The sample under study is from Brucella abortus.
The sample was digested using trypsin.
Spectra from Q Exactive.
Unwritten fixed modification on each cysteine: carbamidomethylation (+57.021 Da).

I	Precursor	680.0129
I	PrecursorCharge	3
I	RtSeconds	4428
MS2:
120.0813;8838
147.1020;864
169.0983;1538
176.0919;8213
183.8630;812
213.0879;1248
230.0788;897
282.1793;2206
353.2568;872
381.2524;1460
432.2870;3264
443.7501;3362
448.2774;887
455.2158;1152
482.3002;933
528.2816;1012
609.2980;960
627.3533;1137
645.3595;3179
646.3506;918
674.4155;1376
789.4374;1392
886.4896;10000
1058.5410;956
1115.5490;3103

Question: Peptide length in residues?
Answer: 19 residues.

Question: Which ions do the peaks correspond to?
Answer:
120.0813,immonium F
169.0983,b2
213.0879,int. DP
230.0788,int. GGD
282.1793,b3
353.2568,a4
381.2524,b4
432.2870,y4
443.7501,y8^2+
455.2158,int. PDLE
482.3002,b5
627.3533,b6-H2O
645.3595,b6
674.4155,y6
789.4374,y7
886.4896,y8
1058.5410,y10
1115.5490,y11

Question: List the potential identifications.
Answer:
* PALVTYFMGGDPDLETALK | 0.99

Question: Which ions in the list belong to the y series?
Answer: y4, y6, y7, y8, y10 and y11.

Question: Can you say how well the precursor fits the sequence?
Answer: The calculated value is m/z 680.0116, and the resulting error is +2.0 ppm.

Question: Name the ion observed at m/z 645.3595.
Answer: At m/z 645.3595 the ion is b6, which denotes the first 6 residues (PALVTY), charge 1+.